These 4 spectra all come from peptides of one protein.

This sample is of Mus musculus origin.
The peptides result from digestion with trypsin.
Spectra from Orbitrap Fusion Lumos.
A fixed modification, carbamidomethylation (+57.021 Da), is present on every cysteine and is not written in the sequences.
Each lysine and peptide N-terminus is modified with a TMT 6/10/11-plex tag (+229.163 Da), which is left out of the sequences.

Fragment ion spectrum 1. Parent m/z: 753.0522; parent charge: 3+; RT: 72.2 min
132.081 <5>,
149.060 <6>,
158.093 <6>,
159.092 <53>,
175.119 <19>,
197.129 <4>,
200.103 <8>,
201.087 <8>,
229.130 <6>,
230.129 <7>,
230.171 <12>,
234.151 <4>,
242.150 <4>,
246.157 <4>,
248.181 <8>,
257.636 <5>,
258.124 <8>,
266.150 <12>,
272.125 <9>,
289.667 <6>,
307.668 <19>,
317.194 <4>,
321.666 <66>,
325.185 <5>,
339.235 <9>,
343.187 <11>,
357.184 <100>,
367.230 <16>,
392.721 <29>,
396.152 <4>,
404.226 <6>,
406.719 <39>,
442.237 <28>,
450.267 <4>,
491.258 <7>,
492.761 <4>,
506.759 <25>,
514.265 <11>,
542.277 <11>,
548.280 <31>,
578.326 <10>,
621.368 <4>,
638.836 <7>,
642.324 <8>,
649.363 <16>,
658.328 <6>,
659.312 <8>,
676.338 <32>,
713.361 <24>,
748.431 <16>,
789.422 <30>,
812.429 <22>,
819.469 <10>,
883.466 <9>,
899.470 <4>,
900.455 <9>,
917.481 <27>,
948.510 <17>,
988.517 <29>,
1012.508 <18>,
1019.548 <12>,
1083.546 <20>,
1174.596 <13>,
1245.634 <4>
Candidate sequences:
#1 HM(+15.99)QAVAEAWAQLQGSSAAR (confidence 0.99)
What each peak is: 158.09 -> y1-17, 159.09 -> imm. W, 175.12 -> y1, 200.10 -> int(QA), 201.09 -> int(AE), 229.13 -> y2-17, 230.13 -> int(AW-28), 230.17 -> whole tag, 242.15 -> int(QL), 246.16 -> y2, 257.64 -> b2^2+, 258.12 -> int(AW), 272.13 -> int(AEA), 317.19 -> y3, 321.67 -> b3^2+, 339.24 -> a1, 357.18 -> b4^2+, 367.23 -> b1, 404.23 -> y4, 406.72 -> b5^2+, 442.24 -> b6^2+, 450.27 -> b2-64, 491.26 -> y5, 506.76 -> b7^2+, 514.27 -> b2, 542.28 -> b8^2+, 548.28 -> y6, 578.33 -> b3-64, 642.32 -> b3, 649.36 -> b4-64, 658.33 -> y7-18, 659.31 -> y7-17, 676.34 -> y7, 713.36 -> b4, 748.43 -> b5-64, 789.42 -> y8, 812.43 -> b5, 819.47 -> b6-64, 883.47 -> b6, 899.47 -> y9-18, 900.46 -> y9-17, 917.48 -> y9, 948.51 -> b7-64, 988.52 -> y10, 1012.51 -> b7, 1019.55 -> b8-64, 1083.55 -> b8, 1174.60 -> y11, 1245.63 -> y12

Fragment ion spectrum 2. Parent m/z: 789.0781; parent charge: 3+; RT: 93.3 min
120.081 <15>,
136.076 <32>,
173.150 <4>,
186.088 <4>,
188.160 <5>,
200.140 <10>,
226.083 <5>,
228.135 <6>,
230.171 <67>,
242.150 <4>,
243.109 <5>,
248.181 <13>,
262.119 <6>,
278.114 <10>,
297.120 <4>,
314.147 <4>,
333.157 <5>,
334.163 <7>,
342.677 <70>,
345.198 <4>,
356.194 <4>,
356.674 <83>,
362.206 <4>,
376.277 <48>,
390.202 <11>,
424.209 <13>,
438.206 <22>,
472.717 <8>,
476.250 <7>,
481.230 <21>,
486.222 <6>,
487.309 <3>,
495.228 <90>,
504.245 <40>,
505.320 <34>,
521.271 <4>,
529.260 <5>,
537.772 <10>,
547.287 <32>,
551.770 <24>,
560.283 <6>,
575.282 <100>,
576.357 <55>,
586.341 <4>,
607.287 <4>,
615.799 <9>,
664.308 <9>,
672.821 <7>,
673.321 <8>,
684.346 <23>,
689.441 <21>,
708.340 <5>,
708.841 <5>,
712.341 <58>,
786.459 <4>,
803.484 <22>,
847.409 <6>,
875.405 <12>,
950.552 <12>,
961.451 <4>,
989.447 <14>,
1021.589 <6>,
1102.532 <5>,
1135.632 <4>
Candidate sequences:
#1 CNAHYNLQNAFNLAEK (confidence 0.99)
What each peak is: 120.08 -> imm. F, 136.08 -> imm. Y, 186.09 -> int(NA), 200.14 -> int(NL-28), 228.14 -> int(NL), 230.17 -> whole tag, 242.15 -> int(LQ), 243.11 -> int(QN), 262.12 -> int(FN), 278.11 -> int(YN), 314.15 -> int(QNA), 333.16 -> int(NAF), 356.19 -> int(NLQ), 356.67 -> b4^2+, 362.21 -> a1, 376.28 -> y1, 390.20 -> b1, 438.21 -> b5^2+, 476.25 -> a2, 486.22 -> b6-18^2+, 487.31 -> y2-18, 495.23 -> b6^2+, 504.25 -> b2, 505.32 -> y2, 547.29 -> a3, 551.77 -> b7^2+, 575.28 -> b3, 576.36 -> y3, 607.29 -> b8-17^2+, 615.80 -> b8^2+, 664.31 -> b9-17^2+, 672.82 -> b9^2+, 673.32 -> b9^2+ isotope, 684.35 -> a4, 689.44 -> y4, 708.34 -> b10^2+, 708.84 -> b10^2+ isotope, 712.34 -> b4, 786.46 -> y5-17, 803.48 -> y5, 847.41 -> a5, 875.41 -> b5, 950.55 -> y6, 961.45 -> a6, 989.45 -> b6, 1021.59 -> y7, 1102.53 -> b7, 1135.63 -> y8

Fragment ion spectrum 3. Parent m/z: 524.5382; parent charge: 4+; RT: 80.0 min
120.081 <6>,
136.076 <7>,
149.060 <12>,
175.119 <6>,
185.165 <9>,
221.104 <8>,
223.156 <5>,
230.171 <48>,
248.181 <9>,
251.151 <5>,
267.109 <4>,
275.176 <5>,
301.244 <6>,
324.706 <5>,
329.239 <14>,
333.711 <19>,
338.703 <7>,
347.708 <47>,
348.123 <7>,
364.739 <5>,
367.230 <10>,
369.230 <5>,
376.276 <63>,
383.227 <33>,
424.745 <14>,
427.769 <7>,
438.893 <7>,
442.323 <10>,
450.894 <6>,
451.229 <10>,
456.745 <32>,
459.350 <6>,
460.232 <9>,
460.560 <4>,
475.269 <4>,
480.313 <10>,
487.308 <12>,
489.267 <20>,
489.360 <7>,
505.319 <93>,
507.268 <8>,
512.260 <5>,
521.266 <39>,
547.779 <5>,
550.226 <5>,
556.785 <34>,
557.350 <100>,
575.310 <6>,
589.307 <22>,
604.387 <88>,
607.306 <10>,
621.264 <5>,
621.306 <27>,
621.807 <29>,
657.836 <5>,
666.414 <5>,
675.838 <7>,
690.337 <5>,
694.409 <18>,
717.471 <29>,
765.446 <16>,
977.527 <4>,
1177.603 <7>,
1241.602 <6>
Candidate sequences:
#1 VLDHAM(+15.99)EAEHLVEK (confidence 0.99)
What each peak is: 223.16 -> int(HL-28), 230.17 -> whole tag, 251.15 -> int(HL), 267.11 -> int(EH), 301.24 -> a1, 329.24 -> b1, 338.70 -> b4-18^2+, 347.71 -> b4^2+, 348.12 -> int(AM(+15.99)E), 376.28 -> y1, 383.23 -> b5^2+, 427.77 -> y5^2+, 442.32 -> b2, 451.23 -> int(AEHL), 456.75 -> b6^2+, 487.31 -> y2-18, 505.32 -> y2, 512.26 -> b7-18^2+, 521.27 -> b7^2+, 547.78 -> b8-18^2+, 556.79 -> b8^2+, 557.35 -> b3, 604.39 -> y3, 621.31 -> b9^2+, 621.81 -> b9^2+ isotope, 666.41 -> a4, 694.41 -> b4, 717.47 -> y4, 765.45 -> b5, 977.53 -> b7-64, 1177.60 -> b9-64, 1241.60 -> b9

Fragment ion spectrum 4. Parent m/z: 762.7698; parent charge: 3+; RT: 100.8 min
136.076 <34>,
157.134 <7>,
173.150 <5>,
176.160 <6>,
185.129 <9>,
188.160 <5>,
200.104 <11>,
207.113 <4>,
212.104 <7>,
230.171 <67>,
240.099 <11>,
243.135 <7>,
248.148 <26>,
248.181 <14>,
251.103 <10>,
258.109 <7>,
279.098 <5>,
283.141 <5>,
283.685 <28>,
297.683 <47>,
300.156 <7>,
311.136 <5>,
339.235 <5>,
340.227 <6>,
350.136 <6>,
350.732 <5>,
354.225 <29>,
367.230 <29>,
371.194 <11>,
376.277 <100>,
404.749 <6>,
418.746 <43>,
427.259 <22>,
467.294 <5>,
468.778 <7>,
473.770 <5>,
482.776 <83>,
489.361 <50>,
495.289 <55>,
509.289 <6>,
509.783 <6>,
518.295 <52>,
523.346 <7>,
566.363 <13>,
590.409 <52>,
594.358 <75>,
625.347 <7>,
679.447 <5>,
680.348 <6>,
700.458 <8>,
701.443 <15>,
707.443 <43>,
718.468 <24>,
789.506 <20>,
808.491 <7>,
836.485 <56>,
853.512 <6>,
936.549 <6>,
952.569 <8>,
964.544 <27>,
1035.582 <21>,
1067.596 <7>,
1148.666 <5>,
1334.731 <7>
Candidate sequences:
#1 HQVLEQALADYAQTIK (confidence 0.99)
What each peak is: 136.08 -> imm. Y, 157.13 -> int(AL-28), 185.13 -> int(AL), 200.10 -> int(QA), 230.17 -> whole tag, 240.10 -> int(EQ-18), 243.14 -> int(LE), 248.15 -> b2^2+, 251.10 -> int(DY-28), 258.11 -> int(EQ), 279.10 -> int(DY), 297.68 -> b3^2+, 300.16 -> int(LAD), 339.24 -> a1, 350.14 -> int(ADY), 350.73 -> y4-18^2+, 354.23 -> b4^2+, 367.23 -> b1, 371.19 -> int(LEQ), 376.28 -> y1, 418.75 -> b5^2+, 467.29 -> a2, 473.77 -> b6-18^2+, 482.78 -> b6^2+, 489.36 -> y2, 495.29 -> b2, 509.29 -> b7-18^2+, 509.78 -> b7-17^2+, 518.30 -> b7^2+, 566.36 -> a3, 590.41 -> y3, 594.36 -> b3, 679.45 -> a4, 700.46 -> y4-18, 701.44 -> y4-17, 707.44 -> b4, 718.47 -> y4, 789.51 -> y5, 808.49 -> a5, 836.49 -> b5, 936.55 -> a6, 952.57 -> y6, 964.54 -> b6, 1035.58 -> b7, 1067.60 -> y7, 1148.67 -> b8, 1334.73 -> b10

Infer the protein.
Spectrin beta chain (Sptbn2, Q68FG2).